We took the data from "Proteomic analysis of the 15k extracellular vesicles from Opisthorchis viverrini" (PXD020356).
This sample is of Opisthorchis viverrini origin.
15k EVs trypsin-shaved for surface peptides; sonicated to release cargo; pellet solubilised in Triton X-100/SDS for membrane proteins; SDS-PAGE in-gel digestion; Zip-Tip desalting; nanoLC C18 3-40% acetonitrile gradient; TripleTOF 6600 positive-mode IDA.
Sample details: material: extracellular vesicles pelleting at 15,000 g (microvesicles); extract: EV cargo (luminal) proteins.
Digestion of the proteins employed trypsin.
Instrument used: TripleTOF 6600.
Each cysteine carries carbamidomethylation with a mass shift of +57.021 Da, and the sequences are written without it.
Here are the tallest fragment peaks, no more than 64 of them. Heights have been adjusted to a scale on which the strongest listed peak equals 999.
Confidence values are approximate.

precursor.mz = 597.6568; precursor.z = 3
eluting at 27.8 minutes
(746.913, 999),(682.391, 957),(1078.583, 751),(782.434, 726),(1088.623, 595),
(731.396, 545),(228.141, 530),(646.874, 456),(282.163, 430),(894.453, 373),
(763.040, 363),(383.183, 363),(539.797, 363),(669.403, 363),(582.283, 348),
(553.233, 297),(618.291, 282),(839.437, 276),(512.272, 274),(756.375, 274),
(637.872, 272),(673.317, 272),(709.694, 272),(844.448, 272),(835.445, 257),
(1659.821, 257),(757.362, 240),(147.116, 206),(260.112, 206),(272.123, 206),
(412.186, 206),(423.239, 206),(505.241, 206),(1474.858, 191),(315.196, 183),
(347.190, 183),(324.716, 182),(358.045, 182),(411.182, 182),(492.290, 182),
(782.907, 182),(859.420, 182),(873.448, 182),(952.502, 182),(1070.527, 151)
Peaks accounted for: 147.116 y1, 228.141 b2, 411.182 b4-17, 539.797 y9^2, 637.872 y11-18^2, 646.874 y11^2, 682.391 y12^2, 731.396 y6, 746.913 y13^2, 782.434 y14^2, 839.437 y15^2, 1078.583 y9
First choice: LNAEALTPHIDELVQK
Reliability: confident
Mods: none | Elemental formula: C79H131N21O26 | Monoisotopic mass: 1789.9574 Da | Explained intensity: 42% | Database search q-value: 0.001 | Precursor neutral mass: 1789.949 Da | Order not shown by the fragments: L6-T7, P8-I10, D11-Q15